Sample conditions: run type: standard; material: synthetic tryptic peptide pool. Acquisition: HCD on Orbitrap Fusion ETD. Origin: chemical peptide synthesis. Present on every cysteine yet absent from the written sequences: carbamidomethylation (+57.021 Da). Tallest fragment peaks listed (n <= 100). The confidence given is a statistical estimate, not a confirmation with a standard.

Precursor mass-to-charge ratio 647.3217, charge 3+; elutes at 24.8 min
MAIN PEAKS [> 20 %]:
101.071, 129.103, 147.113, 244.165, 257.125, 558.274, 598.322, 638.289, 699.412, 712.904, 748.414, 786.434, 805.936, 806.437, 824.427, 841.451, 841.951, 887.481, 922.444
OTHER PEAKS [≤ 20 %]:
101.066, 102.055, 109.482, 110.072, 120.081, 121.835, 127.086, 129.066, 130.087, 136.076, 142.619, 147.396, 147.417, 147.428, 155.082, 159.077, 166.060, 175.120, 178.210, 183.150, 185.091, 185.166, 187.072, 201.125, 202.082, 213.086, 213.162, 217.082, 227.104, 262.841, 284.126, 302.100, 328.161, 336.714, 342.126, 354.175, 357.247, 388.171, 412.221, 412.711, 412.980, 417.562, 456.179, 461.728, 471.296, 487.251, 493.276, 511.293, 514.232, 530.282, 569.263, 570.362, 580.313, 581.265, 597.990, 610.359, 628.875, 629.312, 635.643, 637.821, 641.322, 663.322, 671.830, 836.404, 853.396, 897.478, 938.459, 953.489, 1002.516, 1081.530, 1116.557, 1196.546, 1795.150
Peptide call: GPEKVSPENDTSEVNLPK
Conf.: 0.90
Chemical formula: C82H134N22O32; Monoisotopic mass: 1938.9535 Da; Precursor error: -5.2 ppm; Backbone bonds with an ion: 15 of 17; Measured neutral mass: 1938.943 Da; Termini: one end was not made by the enzyme; Order not fixed by the main ion series: G1-P2, P7-E8
Peak annotations:
102.055	Imm-E
127.086	a2
129.103	y1-H2O
130.087	y1-NH3
147.113	y1
155.082	b2
244.165	y2
284.126	b3
357.247	y3
412.221	b4
412.711	b8++
456.179	internal-PEND
471.296	y4
493.276	b5-H2O
511.293	b5
569.263	b11-NH3++
570.362	y5
580.313	b6-H2O
598.322	b6
641.322	precursor-H2O+++
663.322	y12-NH3++
671.830	y12++
699.412	y6
786.434	y7
824.427	b8
887.481	y8
938.459	b9
1002.516	y9
1116.557	y10